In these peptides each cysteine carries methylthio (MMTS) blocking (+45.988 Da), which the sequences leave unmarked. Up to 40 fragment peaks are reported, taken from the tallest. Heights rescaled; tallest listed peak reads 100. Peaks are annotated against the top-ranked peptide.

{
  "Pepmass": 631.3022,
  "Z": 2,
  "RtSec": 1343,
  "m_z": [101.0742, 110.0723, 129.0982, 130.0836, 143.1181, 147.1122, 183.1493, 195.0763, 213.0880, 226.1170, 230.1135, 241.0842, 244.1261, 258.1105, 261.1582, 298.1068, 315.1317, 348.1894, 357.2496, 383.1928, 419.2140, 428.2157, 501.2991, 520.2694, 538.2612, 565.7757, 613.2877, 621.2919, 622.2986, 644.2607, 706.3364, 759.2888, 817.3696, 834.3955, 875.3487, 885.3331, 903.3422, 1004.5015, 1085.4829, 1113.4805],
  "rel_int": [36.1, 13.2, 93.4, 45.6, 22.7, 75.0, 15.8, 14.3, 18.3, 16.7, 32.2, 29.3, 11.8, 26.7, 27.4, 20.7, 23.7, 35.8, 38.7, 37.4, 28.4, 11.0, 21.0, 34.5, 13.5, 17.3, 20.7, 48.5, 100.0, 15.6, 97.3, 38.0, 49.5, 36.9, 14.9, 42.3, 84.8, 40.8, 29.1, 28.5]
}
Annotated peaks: 147.1122 y1 +K; 261.1582 y2 +N; 348.1894 y3 +S; 520.2694 y5 +TA; 706.3364 y7 +GE; 834.3955 y8 +Q; 1004.5015 y10 +GL; 258.1105 b2 +QE; 315.1317 b3 +G; 428.2157 b4 +L; 613.2877 b6 +QG; 244.1261 y2-17; 817.3696 y8-17; 241.0842 b2-17; 298.1068 b3-17; 538.2612 b5-18; 230.1135 a2; 622.2986 precursor-18^2
Top hit: QEGLQGETASNK, secure
Mods: none | Theoretical neutral mass: 1260.5946 Da | Error: -3.8 ppm | Backbone bonds with an ion: 9 of 11 | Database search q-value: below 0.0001 | Observed mass: 1260.590 Da
Probable co-eluting peptide: EGGREDDGSPLK/2 at m/z 630.30, with 357.2496 y3; 644.2607 b6; 759.2888 b7; 903.3422 b9; 1113.4805 b11

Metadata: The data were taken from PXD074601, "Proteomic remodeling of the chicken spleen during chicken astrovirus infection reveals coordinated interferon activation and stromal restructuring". Source organism: Gallus gallus. Experimental condition: strain: specific-pathogen-free White Leghorn; material: spleen; time: 4 days post-infection. Proteins were subjected to digestion with trypsin. Note that the instrument was Q Exactive.